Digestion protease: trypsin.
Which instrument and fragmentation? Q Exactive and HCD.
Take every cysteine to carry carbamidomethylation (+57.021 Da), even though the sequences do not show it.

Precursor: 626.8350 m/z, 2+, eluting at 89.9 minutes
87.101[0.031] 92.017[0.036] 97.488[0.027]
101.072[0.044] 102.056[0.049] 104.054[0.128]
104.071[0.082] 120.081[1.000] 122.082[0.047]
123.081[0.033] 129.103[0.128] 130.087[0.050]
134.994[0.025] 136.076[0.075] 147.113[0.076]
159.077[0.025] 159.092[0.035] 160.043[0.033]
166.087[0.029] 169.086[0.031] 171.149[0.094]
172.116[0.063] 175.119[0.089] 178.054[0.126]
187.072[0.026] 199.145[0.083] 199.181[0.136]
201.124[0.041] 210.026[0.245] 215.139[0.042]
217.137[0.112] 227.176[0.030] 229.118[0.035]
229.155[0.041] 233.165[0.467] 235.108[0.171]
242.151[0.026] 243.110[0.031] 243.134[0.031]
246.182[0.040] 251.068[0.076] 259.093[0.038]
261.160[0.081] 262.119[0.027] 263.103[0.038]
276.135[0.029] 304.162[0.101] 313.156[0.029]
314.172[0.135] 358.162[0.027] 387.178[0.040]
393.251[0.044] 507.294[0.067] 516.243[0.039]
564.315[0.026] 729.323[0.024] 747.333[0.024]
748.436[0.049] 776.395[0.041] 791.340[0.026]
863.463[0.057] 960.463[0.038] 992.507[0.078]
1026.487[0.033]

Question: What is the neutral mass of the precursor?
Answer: (m/z − 1.00728) × 2 = 1251.655 Da.

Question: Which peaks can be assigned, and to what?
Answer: 147.113 y1, 246.182 y2, 393.251 y3, 507.294 y4, 748.436 y6, 863.463 y7, 992.507 y8, 261.160 b2, 129.103 y1-H2O, 130.087 y1-NH3, 229.155 y2-NH3, 233.165 a2, 201.124 internal DL-CO, 215.139 internal LE-CO, 229.118 internal DL, 242.151 internal LQ, 243.110 internal QN, 243.134 internal LE, 262.119 internal NF, 358.162 internal LED, 101.072 immonium Q, 102.056 immonium E, 120.081 immonium F

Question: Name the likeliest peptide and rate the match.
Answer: FLEDLQNFVK, probability 99%

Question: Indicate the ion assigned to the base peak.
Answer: The ion observed at m/z 120.081 is immonium F. It represents the immonium ion of phenylalanine.